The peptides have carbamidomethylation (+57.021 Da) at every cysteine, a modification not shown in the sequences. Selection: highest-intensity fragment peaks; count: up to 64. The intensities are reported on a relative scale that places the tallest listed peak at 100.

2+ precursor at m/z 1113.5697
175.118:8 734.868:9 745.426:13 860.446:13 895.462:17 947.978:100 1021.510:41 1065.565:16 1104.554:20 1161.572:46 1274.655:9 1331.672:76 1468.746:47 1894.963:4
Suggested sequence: ALFPSELHGISVDDAIASVER
Conf.: 0.90
Modifications: none; Calculated mass: 2225.1328 Da; Error: -3.6 ppm; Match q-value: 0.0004; Taxon: Pseudomonas putida; Residues whose order the peaks leave open: A1-L2, P4-L7, S11-D13, A15-E20
Annotated peaks: 175.118 y1, 734.868 y14^2+, 745.426 y7, 860.446 y8, 895.462 b8, 947.978 y18^2+, 1021.510 y19^2+, 1065.565 b10, 1104.554 precursor-H2O^2+, 1161.572 y11, 1274.655 y12, 1331.672 y13, 1468.746 y14, 1894.963 y18

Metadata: Organism of origin: Pseudomonas putida KT2440. Recorded for this sample: strain: PaW85 (KT2440 isogenic); material: whole cells; genotype: wild type; medium: M9 glucose + casamino acids; time: mid-log phase. Digestion protease: trypsin. MS used: LTQ Orbitrap XL.